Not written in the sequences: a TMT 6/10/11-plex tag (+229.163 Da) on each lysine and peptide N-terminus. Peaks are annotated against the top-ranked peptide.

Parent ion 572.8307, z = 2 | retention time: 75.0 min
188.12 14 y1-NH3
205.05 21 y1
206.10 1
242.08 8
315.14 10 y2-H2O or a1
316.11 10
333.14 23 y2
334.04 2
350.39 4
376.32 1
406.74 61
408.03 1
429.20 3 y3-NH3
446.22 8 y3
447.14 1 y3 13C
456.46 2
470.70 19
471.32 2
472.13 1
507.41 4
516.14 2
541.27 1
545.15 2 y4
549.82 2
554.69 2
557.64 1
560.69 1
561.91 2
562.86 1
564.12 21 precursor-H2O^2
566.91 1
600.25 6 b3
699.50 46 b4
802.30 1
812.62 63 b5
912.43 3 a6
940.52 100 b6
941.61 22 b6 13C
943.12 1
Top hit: LEQVLQW
Posterior probability: 99%
Modified residues: only the fixed ones | Chemical formula: C51[13C]4H86N11[15N]O14 | Precursor mass error: -2.0 ppm | Backbone bonds with an ion: 4 of 6 | Protein: Extended synaptotagmin-1 (ESYT1, Q9BSJ8) | Location: 458-464 | Protein's organism: Homo sapiens | Measured neutral mass: 1143.647 Da

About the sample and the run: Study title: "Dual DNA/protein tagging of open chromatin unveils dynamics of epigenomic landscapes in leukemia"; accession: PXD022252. The specimen is from Homo sapiens. The sample: material: nuclear lysate; extract: streptavidin enrichment of biotin-tagged chromatin proteins. For digestion, trypsin was used. Recorded with CID fragmentation (instrument: LTQ Orbitrap). The fragment scans are low resolution (about ±0.5 m/z).